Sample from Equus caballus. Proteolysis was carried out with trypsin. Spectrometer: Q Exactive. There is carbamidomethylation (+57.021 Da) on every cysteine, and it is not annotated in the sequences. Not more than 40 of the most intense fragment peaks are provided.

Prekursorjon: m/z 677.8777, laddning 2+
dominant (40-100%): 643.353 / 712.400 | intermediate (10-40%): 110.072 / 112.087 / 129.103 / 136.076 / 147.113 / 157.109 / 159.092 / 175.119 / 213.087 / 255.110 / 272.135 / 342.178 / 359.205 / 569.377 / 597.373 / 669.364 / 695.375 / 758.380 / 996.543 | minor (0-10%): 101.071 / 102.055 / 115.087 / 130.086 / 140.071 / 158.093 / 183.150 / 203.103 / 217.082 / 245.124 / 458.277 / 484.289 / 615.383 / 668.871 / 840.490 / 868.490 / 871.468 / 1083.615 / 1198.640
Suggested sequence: RDVLLN[+0.9840]GVQPSR (0.99)
Elemental formula: C57H99N19O19; Share of listed intensity explained: 75%; Bond coverage: 8 of 11; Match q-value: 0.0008; Observed mass: 1353.741 Da; Order not fixed by the main ion series: V3-L4, G7-V8, P10-S11
Marked peaks: 101.071: imm Q, 112.087: imm R-NH3, 157.109: y1-H2O, 158.093: y1-NH3, 175.119: y1, 245.124: y2-NH3, 255.110: b2-NH3, 272.135: b2, 342.178: y3-NH3, 359.205: y3, 484.289: b4, 569.377: a5, 597.373: b5, 643.353: y6, 668.871: parent-H2O²⁺, 669.364: parent-NH3²⁺, 695.375: b6-NH3, 712.400: b6, 758.380: y7, 840.490: a8, 868.490: b8, 871.468: y8, 996.543: b9, 1083.615: y10, 1198.640: y11